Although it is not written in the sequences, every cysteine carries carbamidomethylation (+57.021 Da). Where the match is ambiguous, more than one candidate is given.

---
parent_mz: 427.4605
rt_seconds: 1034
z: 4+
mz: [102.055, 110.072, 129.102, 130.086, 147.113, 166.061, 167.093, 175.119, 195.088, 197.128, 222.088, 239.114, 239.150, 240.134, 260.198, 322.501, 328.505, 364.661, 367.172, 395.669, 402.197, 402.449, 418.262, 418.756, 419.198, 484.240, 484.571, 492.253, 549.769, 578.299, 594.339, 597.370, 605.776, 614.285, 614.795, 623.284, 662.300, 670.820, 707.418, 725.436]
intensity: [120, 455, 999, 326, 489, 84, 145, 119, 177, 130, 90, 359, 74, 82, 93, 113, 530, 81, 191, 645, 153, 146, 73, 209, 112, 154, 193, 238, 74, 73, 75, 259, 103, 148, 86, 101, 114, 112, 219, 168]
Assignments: 147.113 is y1, 492.253 is y7++, 328.505 is y7+++, 549.769 is y8++, 614.285 is y9++, 670.820 is y10++, 402.197 is y12++++, 239.114 is b2, 367.172 is b3, 129.102 is y1-H2O, 130.086 is y1-NH3, 605.776 is y9-NH3++, 102.055 is imm. E, 110.072 is imm. H, 402.449 is y12++++ 13C
Rank 1: THQIEDERERHEK
Estimated confidence: 99%
Modified residues: none | Error: -0.2 ppm | Bonds covered: 7 of 12 | Species: Mus musculus | Observed mass: 1705.813 Da | Order not shown by the fragments: E7-E12

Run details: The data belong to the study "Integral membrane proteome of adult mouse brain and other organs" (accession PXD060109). Sample: Mus musculus. The sample: genotype: wild type; material: intestine; extract: integral membrane fraction (carbonate-extracted); time: adult. The peptides result from digestion with trypsin.